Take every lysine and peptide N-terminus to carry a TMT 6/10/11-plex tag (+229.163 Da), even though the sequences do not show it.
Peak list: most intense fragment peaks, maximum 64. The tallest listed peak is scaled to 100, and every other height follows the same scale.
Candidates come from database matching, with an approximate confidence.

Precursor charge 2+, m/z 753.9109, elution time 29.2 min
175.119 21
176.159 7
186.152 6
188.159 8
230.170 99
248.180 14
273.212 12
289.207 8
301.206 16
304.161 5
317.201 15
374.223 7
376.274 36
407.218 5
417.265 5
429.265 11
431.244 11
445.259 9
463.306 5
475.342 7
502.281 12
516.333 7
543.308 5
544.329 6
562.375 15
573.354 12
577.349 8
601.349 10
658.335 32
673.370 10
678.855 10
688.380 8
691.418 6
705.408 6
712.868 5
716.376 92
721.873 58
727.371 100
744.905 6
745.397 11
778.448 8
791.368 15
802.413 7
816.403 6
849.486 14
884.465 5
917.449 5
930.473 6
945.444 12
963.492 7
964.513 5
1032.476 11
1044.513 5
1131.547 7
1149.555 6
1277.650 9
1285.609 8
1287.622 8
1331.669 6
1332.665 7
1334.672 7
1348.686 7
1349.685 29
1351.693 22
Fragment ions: [(376.274, "y1"), (475.342, "y2"), (562.375, "y3"), (691.418, "y4"), (778.448, "y5"), (849.486, "y6"), (964.513, "y7"), (301.206, "b1"), (429.265, "b2"), (543.308, "b3"), (658.335, "b4"), (816.403, "b6"), (945.444, "b7"), (1032.476, "b8"), (1131.547, "b9"), (273.212, "a1"), (917.449, "a7"), (744.905, "parent-H2O++"), (745.397, "parent-NH3++"), (230.170, "intact tag")]
Possible peptides:
1. AQNDASESVK, probability 99%
Mods: only the fixed ones
Calculated monoisotopic mass: 1505.8091 Da
Precursor error: -1.2 ppm
Intensity explained: 34%
Backbone bonds with an ion: 9 of 9
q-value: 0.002
Precursor neutral mass: 1505.807 Da
Residues whose order the peaks leave open: none

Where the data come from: The sample was sourced from Drosophila melanogaster. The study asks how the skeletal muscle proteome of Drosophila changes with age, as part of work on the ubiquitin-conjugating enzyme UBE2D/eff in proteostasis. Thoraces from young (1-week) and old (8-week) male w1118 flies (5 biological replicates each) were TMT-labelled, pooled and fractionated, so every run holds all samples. Recorded for this sample: run type: fraction series; strain: w1118; material: thorax (skeletal muscle), male; mixed conditions: age 1 week and 8 weeks; fraction: 2. Enzyme used for proteolysis: trypsin. The fragmentation method was HCD, and the measurements were made on Orbitrap Fusion.